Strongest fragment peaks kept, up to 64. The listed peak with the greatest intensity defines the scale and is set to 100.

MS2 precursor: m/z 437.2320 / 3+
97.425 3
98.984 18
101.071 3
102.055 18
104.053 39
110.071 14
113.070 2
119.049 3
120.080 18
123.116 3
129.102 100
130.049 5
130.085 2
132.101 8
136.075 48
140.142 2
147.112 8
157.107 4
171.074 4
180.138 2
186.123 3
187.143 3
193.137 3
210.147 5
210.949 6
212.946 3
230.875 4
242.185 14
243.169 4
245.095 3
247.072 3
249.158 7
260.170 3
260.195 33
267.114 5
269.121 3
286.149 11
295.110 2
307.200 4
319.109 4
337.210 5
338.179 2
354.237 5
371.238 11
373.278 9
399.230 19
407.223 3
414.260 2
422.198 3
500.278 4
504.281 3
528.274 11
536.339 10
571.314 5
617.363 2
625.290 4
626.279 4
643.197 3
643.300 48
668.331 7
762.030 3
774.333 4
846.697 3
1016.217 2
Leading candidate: RELEDMYLKL 0.99
PTMs: none; Chemical formula: C58H96N14O18S; Mass error: -0.5 ppm; Bonds covered: 8 of 9
Identified fragments:
m/z 132.101: y1
m/z 260.195: y2
m/z 373.278: y3
m/z 187.143: y3(2+)
m/z 536.339: y4
m/z 286.149: b2
m/z 399.230: b3
m/z 528.274: b4
m/z 643.300: b5
m/z 774.333: b6
m/z 242.185: y2-H2O
m/z 243.169: y2-NH3
m/z 269.121: b2-NH3
m/z 625.290: b5-H2O
m/z 626.279: b5-NH3
m/z 371.238: a3
m/z 500.278: a4
m/z 247.072: int. DM
m/z 267.114: int. MY-CO
m/z 295.110: int. MY
m/z 102.055: Imm-E
m/z 104.053: Imm-M
m/z 136.075: Imm-Y

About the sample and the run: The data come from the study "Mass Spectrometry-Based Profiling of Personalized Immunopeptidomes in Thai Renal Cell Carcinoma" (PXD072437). This one is from Homo sapiens. Recorded for this sample: material: kidney tumour tissue; clinical group: renal cell carcinoma; extract: HLA class I immunopeptides (W6/32 immunoprecipitation); fraction: 6. Data were acquired on peptides that had not been treated with a protease. Measurements were performed with Q Exactive HF as the instrument.